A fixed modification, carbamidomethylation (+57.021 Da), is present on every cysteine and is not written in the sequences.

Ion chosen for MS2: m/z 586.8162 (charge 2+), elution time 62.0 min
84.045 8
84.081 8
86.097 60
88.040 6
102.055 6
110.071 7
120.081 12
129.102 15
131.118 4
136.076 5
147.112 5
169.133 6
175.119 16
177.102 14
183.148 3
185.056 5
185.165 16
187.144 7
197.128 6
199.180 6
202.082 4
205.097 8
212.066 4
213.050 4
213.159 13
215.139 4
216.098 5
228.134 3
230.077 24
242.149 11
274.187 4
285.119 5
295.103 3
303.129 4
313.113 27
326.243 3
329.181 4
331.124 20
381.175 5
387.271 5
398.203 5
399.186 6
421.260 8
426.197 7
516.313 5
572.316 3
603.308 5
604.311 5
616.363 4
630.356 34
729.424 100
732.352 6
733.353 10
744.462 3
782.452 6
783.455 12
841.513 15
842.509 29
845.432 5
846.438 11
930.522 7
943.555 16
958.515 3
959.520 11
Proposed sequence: N[+0.9840]NTIVNELVR
Match confidence: 65%
Other possibilities: NN[+0.9840]TIVNELVR, probability 35%
Source protein: Lysosomal alpha-glucosidase (GAA, P10253)
What each peak is under the best match: 84.045 [immonium E-H2O]; 86.097 [immonium L/I]; 88.040 [a1]; 102.055 [immonium E]; 175.119 [y1]; 185.165 [int(IV-CO)]; 187.144 [int(TI-CO)]; 197.128 [int(TI-H2O)]; 202.082 [a2]; 212.066 [b2-H2O]; 213.050 [b2-NH3]; 213.159 [int(IV)]; 215.139 [int(TI)]; 216.098 [int(NT)]; 230.077 [b2]; 274.187 [y2]; 303.129 [a3]; 313.113 [b3-H2O]; 329.181 [int(NTI)]; 331.124 [b3]; 387.271 [y3]; 426.197 [b4-H2O]; 516.313 [y4]; 630.356 [y5]; 729.424 [y6]; 842.509 [y7]; 943.555 [y8]

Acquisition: Sampled organism(s): Homo sapiens. Conditions of this sample: material: lung tissue; clinical group: lung adenocarcinoma tumor; method: nanoLC-MS/MS, Q Exactive Plus, data-dependent, label-free. Digested with trypsin. Frag. method: HCD.